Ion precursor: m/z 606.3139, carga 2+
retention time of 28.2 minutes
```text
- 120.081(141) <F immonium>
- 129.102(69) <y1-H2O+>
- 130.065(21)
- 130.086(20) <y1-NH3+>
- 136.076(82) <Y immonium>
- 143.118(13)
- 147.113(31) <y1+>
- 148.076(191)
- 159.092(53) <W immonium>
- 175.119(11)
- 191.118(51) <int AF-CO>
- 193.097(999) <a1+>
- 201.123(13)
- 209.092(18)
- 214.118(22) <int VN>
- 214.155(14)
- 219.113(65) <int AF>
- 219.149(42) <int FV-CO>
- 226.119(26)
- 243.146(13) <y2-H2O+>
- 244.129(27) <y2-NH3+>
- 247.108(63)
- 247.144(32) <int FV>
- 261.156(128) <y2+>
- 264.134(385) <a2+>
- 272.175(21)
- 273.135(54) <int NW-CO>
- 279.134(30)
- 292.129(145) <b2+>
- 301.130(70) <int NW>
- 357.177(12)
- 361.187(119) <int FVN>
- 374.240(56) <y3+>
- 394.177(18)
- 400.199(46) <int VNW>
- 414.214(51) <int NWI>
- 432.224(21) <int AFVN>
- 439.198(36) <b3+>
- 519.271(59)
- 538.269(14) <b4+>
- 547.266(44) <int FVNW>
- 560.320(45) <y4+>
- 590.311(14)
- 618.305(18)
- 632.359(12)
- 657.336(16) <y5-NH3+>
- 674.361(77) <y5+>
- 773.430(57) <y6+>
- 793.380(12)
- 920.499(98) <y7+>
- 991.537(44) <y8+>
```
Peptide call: (+57.02)-YAFVNWINK
Match probability: 90%
Modified residues: carbamidomethylation on the N-terminus; Calculated monoisotopic mass: 1210.6135 Da; Mass error: -0.2 ppm; Intensity explained: 85%; Bonds covered: 8 of 8

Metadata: Source organism: Homo sapiens. Digestion: trypsin. What were the spectra measured on? Q Exactive HF.